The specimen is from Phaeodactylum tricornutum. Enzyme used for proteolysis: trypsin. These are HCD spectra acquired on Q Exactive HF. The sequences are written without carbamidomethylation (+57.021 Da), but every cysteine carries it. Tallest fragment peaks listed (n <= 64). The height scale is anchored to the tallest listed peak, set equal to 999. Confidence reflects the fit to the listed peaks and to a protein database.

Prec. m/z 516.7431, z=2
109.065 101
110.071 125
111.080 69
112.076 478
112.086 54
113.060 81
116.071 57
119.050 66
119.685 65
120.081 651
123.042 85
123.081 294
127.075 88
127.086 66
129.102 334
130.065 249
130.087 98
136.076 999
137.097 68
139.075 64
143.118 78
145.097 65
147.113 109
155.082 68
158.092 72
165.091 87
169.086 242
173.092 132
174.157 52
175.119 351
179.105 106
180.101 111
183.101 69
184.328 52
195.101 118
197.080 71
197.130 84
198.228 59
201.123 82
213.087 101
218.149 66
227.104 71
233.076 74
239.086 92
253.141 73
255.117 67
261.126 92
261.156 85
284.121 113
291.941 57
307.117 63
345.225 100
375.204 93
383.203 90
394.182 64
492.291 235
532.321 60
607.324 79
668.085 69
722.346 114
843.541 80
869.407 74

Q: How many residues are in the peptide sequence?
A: 8 residues in total.

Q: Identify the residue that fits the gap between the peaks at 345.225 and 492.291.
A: Between the peaks lies a gap of 147.066, matching phenylalanine (F), for which the residue mass is 147.068.

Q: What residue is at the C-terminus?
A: Arginine, symbol R.

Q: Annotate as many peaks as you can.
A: 175.12 [y(1) +R]; 345.23 [y(3) +LG]; 492.29 [y(4) +F]; 607.32 [y(5) +D]; 722.35 [y(6) +D]; 869.41 [y(7) +F]; 158.09 [y(1)-NH3]; 112.09 [immonium R-NH3]; 120.08 [immonium F]; 136.08 [immonium Y]

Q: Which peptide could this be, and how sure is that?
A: YFDDFLGR (prob. 99%)

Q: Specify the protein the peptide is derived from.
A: Transcriptional adapter (PHATRDRAFT_1785, B7FQS3), residues 105 to 112.